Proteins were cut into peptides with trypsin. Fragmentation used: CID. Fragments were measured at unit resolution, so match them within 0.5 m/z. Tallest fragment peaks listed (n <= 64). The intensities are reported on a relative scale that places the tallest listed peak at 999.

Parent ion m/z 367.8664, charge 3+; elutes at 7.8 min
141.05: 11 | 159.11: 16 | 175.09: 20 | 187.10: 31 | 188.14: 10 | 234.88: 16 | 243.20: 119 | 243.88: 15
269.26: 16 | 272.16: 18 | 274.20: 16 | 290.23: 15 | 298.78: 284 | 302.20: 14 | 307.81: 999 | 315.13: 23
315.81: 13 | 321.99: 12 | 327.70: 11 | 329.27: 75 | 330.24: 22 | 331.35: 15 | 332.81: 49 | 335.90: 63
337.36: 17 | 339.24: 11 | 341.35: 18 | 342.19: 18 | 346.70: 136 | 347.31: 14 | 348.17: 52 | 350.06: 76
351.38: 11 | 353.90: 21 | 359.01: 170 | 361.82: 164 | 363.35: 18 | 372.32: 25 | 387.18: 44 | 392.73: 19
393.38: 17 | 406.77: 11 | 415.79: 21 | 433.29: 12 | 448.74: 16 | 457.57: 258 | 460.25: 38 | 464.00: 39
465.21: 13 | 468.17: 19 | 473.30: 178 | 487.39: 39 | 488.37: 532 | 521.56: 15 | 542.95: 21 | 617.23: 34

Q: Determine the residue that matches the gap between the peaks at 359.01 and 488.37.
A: The residue mass of glutamate (E) is 129.04, which matches the gap of 129.36.

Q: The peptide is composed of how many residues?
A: 7 residues in total.

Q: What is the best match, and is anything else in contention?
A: [+229.1629]-EEERGPR [98%]

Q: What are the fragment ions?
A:
243.20	y(4)++
298.78	y(5)-H2O++
307.81	y(5)++
329.27	y(3)
359.01	b(1)
361.82	precursor-H2O+++
372.32	y(6)++
387.18	b(4)++
415.79	b(5)++
460.25	a(2)
488.37	b(2)
617.23	b(3)

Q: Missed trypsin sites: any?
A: Count: 1. Location: after R4.

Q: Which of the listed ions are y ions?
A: y3, y4, y5 and y6.